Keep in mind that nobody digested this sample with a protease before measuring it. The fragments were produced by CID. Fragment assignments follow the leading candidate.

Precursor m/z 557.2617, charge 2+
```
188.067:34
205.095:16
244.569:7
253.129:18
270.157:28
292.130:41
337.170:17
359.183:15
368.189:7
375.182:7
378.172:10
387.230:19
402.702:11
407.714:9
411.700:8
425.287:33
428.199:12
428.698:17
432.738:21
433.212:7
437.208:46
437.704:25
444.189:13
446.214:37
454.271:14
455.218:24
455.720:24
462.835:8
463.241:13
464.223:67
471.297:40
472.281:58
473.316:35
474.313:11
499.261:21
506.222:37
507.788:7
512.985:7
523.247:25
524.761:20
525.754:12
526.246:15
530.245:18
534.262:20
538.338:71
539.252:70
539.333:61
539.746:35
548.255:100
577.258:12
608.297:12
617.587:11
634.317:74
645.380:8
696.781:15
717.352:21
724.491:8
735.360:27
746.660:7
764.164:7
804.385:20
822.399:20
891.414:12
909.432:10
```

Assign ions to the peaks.
205.095 y1 +W
292.130 y2 +S
608.297 y5 +KTS
375.182 b3 +RMS
506.222 b4 +M
634.317 b5 +K
735.360 b6 +T
368.189 b6++
822.399 b7 +S
411.700 b7++
909.432 b8 +S
455.218 b8++
717.352 b6-H2O
359.183 b6-H2O++
804.385 b7-H2O
402.702 b7-H2O++
891.414 b8-H2O
446.214 b8-H2O++
548.255 precursor-H2O++
455.720 b8++ iso1

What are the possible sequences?
RMSMKTSSW
Estimated probability: 99%
Other contenders: -

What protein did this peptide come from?
Midasin (MDN1, Q9NU22), residues 2467 to 2475.

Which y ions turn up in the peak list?
y1, y2 and y5.

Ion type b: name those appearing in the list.
b3, b4, b5, b6, b7 and b8.

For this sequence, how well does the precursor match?
The error is -1.6 ppm, given a calculated m/z of 557.2626.